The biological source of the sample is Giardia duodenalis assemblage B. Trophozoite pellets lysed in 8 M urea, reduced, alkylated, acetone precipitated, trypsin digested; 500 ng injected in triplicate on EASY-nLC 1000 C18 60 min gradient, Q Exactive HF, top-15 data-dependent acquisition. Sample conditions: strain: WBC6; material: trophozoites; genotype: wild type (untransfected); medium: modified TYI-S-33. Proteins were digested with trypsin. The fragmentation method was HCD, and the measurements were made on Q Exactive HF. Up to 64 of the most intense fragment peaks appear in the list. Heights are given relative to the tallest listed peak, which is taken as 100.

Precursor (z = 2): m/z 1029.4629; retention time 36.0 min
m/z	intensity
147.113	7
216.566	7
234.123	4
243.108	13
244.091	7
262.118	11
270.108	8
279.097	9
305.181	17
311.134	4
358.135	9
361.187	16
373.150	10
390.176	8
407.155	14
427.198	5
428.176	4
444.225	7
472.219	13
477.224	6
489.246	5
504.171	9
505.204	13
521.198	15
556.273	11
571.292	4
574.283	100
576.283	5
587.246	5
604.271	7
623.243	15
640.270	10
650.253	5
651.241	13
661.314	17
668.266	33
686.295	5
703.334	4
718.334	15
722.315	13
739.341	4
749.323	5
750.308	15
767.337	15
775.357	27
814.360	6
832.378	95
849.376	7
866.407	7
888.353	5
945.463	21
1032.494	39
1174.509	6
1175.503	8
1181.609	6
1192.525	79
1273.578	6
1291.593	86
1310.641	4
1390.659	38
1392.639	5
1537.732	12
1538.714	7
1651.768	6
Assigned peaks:
y1+ 147.11
int. NF-CO 234.12
int. QN 243.11
int. DQ 244.09
int. NF 262.12
int. PGD 270.11
b2+ 279.10
y3+ 305.18
int. DQN 358.14
int. NFV 361.19
int. QNF 390.18
b3+ 407.16
int. PGDSA 428.18
int. QNFV 489.25
b4-NH3+ 504.17
int. DQNF 505.20
b4+ 521.20
y6-H2O+ 556.27
y6+ 574.28
a5+ 640.27
b5-H2O+ 650.25
b5-NH3+ 651.24
y7+ 661.31
b5+ 668.27
y8+ 718.33
a6+ 739.34
b6-H2O+ 749.32
b6-NH3+ 750.31
b6+ 767.34
y9+ 775.36
y10-H2O+ 814.36
y10+ 832.38
b7-NH3+ 849.38
b7+ 866.41
y11+ 945.46
y12+ 1032.49
y13-H2O+ 1174.51
y13-NH3+ 1175.50
y13+ 1192.53
y14-H2O+ 1273.58
y14+ 1291.59
y15+ 1390.66
y16+ 1537.73
y17+ 1651.77
Proposed peptide: YDQNFVVC(cam)SIGGGSPGDSAK
How sure: very strong
PTMs: carbamidomethylation on C8
Theoretical neutral mass: 2056.9160 Da
Precursor error: -2.3 ppm
Matched intensity: 86%
Bond coverage: 15 of 19
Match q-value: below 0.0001
Source protein: Alcohol dehydrogenase (NADP(+)) 3 lateral transfer candidate (QR46_0142, A0A132P0J1)
Residues: 101-120
Taxon: Giardia duodenalis
Measured neutral mass: 2056.911 Da
Order not fixed by the main ion series: Y1-D2, P15-D17, S18-A19